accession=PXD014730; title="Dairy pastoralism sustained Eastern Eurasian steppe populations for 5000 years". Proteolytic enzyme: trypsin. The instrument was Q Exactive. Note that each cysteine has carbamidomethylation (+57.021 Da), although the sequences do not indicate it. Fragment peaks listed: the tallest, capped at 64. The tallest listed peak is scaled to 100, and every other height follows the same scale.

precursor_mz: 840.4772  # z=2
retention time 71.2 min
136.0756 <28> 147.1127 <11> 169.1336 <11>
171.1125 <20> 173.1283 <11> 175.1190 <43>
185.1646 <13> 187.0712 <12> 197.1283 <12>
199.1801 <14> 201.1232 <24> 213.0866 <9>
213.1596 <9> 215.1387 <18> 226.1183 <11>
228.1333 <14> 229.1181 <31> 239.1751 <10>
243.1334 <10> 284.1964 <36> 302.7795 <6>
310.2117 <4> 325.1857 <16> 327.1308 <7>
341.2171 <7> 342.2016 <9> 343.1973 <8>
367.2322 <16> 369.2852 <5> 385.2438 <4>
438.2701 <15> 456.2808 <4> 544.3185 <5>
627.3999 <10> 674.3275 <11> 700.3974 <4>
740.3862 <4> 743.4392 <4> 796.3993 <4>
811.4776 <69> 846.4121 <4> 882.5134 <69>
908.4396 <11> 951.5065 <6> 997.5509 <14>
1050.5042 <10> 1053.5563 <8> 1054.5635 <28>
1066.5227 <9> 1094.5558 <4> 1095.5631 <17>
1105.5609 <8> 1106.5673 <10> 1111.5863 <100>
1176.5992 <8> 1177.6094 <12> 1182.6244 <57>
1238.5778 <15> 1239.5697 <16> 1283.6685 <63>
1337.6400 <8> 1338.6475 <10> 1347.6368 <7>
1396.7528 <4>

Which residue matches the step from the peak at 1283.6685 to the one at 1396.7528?
Measured gap 113.0843 versus residue mass 113.0841: a match to leucine or isoleucine (L/I).

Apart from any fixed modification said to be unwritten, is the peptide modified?
Modifications to report: none.

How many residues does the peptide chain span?
18 residues.

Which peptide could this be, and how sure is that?
IGILTAGGDAPGLNAAIR
Est. probability: 99%

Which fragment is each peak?
1111.59: y12 | 811.48: y8 | 882.51: y9 | 1283.67: y14 | 1182.62: y13 | 175.12: y1 | 284.20: b3 | 1054.56: y11 | 171.11: b2 | 215.14: int. LT | 228.13: int. LN | 997.55: y10 | 197.13: int. LT-H2O | 187.07: int. DA | 226.12: int. APG | 343.20: int. LTAG | 544.32: y5 | 1094.56: y12-NH3 | 1396.75: y15 | 385.24: int. GILT

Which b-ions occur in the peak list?
b2 and b3.